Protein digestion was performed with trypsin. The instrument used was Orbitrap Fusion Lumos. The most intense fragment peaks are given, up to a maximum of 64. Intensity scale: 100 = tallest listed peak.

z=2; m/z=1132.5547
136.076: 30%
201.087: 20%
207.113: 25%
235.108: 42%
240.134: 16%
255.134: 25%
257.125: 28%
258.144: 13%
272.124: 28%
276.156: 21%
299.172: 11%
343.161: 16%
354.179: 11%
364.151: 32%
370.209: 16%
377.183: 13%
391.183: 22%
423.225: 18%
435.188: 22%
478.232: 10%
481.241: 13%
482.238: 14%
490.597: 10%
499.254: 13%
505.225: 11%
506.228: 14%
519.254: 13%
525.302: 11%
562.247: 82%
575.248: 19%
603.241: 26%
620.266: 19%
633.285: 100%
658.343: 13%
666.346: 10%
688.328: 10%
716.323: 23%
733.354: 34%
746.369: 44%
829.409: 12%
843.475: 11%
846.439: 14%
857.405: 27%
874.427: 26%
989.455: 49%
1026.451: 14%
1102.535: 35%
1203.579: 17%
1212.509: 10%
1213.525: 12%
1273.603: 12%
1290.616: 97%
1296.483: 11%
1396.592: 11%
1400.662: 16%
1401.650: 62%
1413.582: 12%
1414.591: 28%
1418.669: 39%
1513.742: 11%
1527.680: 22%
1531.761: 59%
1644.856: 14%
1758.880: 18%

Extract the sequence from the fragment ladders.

A precursor at m/z 1132.5547 with charge 2+ means a neutral mass of 2263.095 Da.

From a start of water plus a proton (19.018), the y ions read from the C-terminal end:
y2 276.156: +257.138 = possibly E + K, or R + T
y3 391.183: +115.027 = D
y4 505.225: +114.042 = N
y5 562.247: +57.022 = G
y6 633.285: +71.038 = A
y7 746.369: +113.084 = L/I
y8 874.427: +128.058 = Q
y9 989.455: +115.028 = D
y10 1102.535: +113.080 = L/I
y11 1203.579: +101.044 = T
y12 1290.616: +87.037 = S
y13 1418.669: +128.053 = Q
y14 1531.761: +113.092 = L/I
y15 1644.856: +113.095 = L/I
y16 1758.880: +114.024 = N
From the last y ion to the intact peptide (MH+): 505.22 = a gap that this step does not resolve

The b series is read from the N-terminus and starts from a proton (1.007):
b2 235.108: +234.101 = possibly A + Y, or F + S, or H + P
b3 364.151: +129.043 = E
b4 435.188: +71.037 = A
b5 506.228: +71.040 = A
b6 620.266: +114.038 = N
b7 733.354: +113.088 = L/I
b8 846.439: +113.085 = L/I

Result: <gap 234.101>EAANLLQSTLDQLAGND<gap 257.138>, incomplete where a mass is shown. Mass does not tell L from I, so L stands for either.

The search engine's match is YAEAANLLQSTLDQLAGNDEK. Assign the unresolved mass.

The gap of 234.101 is YA, calculated 234.100.
The gap of 257.138 is EK, calculated 257.138.
The peptide's calculated mass is 2263.097 Da.

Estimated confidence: high, 99%
Peak labels: immonium Y (136.076), int AE (201.087), a2 (207.113), b2 (235.108), int AAN (257.125), y2-H2O (258.144), int AEA (272.124), y2 (276.156), int ANL (299.172), int AEAA (343.161), b3 (364.151), int AANL (370.209), y3 (391.183), b4 (435.188), a5 (478.232), y4 (505.225), b5 (506.228), y5 (562.247), b6-NH3 (603.241), b6 (620.266), y6 (633.285), b7-NH3 (716.323), b7 (733.354), y7 (746.369), b8-NH3 (829.409), b8 (846.439), y8-NH3 (857.405), y8 (874.427), y9 (989.455), y10 (1102.535), y11 (1203.579), y12-NH3 (1273.603), y12 (1290.616), y13-H2O (1400.662), y13-NH3 (1401.650), y13 (1418.669), y14-H2O (1513.742), y14 (1531.761), y15 (1644.856), y16 (1758.880)